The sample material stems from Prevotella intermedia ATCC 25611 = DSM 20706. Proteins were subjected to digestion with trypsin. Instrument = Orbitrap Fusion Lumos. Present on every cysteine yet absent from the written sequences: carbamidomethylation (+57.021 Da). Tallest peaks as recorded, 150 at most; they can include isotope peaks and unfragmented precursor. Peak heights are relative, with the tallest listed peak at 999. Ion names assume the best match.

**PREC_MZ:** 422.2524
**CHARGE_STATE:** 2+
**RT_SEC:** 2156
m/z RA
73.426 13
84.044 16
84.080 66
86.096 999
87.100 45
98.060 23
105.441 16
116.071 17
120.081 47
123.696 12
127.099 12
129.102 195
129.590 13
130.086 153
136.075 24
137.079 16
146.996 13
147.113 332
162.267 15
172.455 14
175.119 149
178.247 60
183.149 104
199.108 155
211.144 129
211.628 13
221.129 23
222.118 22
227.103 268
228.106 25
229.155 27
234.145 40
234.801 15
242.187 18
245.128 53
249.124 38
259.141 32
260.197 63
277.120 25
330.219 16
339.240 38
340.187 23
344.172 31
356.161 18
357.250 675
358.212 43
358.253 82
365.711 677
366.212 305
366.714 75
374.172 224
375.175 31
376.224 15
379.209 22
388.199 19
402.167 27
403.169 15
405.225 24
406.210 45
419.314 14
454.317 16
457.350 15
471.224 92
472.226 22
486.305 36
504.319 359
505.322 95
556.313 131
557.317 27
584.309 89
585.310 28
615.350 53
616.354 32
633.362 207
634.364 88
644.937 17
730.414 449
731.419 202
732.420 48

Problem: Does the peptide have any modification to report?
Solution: The answer is no.

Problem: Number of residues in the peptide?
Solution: It contains 7 residues.

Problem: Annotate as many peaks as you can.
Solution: y1 (147.113); y2 (260.197); y3 (357.250); y4 (504.319); y5 (633.362); y6 (730.414); y6++ (365.711); b2 (211.144); b3 (340.187); b5 (584.309); y1-H2O (129.102); y1-NH3 (130.086); y2-H2O (242.187); y3-H2O (339.240); y4-H2O (486.305); y5-H2O (615.350); a2 (183.149); a5 (556.313); internal PE-CO (199.108); internal PE (227.103); internal FP (245.128); internal EF-CO (249.124); internal EF (277.120); internal PEF-H2O (356.161); internal FPL (358.212); internal PEF (374.172); internal PEFP (471.224); E-H2O immonium (84.044); K-NH3 immonium (84.080); L/I immonium (86.096); F immonium (120.081); L/I immonium M+1 (87.100); internal PE M+1 (228.106); y3 M+1 (358.253); y6++ M+1 (366.212); y6++ M+2 (366.714); internal PEF M+1 (375.175); internal PEFP M+1 (472.226); y4 M+1 (505.322); a5 M+1 (557.317); b5 M+1 (585.310); y5-H2O M+1 (616.354); y5 M+1 (634.364); y6 M+1 (731.419); y6 M+2 (732.420)

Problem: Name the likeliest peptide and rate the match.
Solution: IPEFPLK (99%)

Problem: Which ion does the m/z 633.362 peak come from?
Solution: You are looking at y5 at m/z 633.362, which corresponds to the last 5 residues (EFPLK), charge 1+.

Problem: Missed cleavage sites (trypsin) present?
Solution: Missed sites: 0.